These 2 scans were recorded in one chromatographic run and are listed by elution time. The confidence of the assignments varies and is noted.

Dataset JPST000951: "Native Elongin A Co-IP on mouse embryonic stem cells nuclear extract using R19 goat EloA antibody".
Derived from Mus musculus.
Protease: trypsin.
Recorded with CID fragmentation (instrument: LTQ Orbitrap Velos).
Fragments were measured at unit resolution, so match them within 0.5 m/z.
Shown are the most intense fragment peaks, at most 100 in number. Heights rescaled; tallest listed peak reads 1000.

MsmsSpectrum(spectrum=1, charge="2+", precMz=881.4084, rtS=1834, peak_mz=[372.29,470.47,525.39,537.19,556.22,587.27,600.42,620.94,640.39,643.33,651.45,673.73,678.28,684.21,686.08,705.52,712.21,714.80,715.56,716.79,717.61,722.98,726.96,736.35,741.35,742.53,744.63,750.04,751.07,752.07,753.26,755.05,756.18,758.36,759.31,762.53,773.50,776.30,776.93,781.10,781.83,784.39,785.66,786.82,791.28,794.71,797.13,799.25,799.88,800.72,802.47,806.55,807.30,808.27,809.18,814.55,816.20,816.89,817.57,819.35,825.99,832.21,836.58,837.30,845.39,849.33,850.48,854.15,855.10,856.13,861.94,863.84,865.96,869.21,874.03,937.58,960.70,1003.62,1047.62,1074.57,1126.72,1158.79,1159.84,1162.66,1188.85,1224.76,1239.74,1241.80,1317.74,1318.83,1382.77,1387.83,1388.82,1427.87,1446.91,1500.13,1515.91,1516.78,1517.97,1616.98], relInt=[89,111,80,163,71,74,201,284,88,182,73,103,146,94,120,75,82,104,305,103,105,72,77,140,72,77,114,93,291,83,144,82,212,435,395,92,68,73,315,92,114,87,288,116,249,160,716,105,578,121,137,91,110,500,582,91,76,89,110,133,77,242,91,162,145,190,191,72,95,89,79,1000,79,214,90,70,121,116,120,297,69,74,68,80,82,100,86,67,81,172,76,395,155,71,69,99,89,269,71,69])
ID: VM(ox)KPQDSGGSANEQAVQ
Match confidence: high, 98%
Modifications: oxidation on M2
Matched intensity: 22%
Backbone bonds with an ion: 10 of 16
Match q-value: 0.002
Protein's organism: Mus musculus
Termini: one end was not made by the enzyme
Assigned peaks:
  758.36 y15²⁺
  1387.83 y14
  715.56 b6
  1074.57 b11
  1516.78 b15
  832.21 y16²⁺
  600.42 b5
  1388.82 y14 M+1
  802.47 b7
  960.70 y10
  1047.62 y11
  1003.62 b10
  1515.91 y15
  784.39 b7-H2O
  1317.74 b13
  1162.66 y12
  742.53 y7-NH3
  741.35 y7-H2O
  1427.87 b14-H2O
  1517.97 b15 M+1
  556.22 y5-H2O

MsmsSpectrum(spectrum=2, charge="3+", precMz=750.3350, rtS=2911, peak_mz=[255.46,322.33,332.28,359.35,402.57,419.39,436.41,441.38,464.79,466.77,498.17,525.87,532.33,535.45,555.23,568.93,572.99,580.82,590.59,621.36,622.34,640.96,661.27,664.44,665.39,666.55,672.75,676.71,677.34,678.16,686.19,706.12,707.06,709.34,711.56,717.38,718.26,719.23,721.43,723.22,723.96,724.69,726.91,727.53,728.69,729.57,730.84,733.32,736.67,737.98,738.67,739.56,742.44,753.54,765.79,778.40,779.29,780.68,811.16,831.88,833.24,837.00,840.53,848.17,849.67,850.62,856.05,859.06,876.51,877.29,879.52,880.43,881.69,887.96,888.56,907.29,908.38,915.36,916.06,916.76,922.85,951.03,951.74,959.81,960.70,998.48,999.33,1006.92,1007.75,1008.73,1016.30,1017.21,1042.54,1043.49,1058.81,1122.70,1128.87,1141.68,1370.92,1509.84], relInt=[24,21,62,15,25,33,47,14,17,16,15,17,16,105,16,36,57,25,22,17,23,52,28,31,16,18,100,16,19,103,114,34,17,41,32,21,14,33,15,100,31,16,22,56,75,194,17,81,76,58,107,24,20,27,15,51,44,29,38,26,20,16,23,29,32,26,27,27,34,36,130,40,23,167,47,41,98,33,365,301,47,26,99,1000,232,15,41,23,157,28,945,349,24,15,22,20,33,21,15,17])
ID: no confident match